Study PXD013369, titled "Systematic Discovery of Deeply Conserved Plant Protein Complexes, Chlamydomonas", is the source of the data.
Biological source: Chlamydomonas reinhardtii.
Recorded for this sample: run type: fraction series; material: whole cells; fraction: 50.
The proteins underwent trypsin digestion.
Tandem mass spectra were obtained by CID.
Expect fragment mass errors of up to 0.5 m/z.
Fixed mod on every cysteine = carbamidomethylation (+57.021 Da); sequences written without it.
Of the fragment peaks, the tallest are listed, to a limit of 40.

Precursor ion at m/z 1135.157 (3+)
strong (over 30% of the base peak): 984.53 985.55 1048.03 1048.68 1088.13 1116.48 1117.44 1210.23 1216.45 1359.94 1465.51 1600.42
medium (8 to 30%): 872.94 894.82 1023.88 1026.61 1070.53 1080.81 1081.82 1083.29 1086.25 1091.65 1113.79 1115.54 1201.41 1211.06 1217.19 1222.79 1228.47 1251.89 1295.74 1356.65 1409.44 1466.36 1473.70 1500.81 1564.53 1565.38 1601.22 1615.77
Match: RVEEPDEEPM(+15.99)EEETAMQQDEPQADVAQAGK isolated at M+1, 85%
Modified residues: oxidation on M10 | Molecular formula: C137H216N38O59S2 | Monoisotopic mass: 3401.4511 Da | Matched intensity: 30% | Bond coverage: 4 of 29 | Protein match: Coiled-coil domain-containing protein 86 (CHLRE_12g499000v5, A8JGI7) | Position in protein: 46-75 | Taxon: Chlamydomonas reinhardtii | Measured neutral mass: 3402.449 Da (M+1 peak)
Marked peaks: 1113.79: y11+, 1356.65: y13+, 1465.51: b25++, 1600.42: b28++, 894.82: y17++ or b15++, 984.53: y10+ or b8+, 1023.88: b17++ or y19++, 1088.13: y20++ or b18++, 1210.23: y22++ or b20++, 1228.47: b10+ or y12+, 1500.81: b26++ or y27-H2O++, 1615.77: y15+ or b13+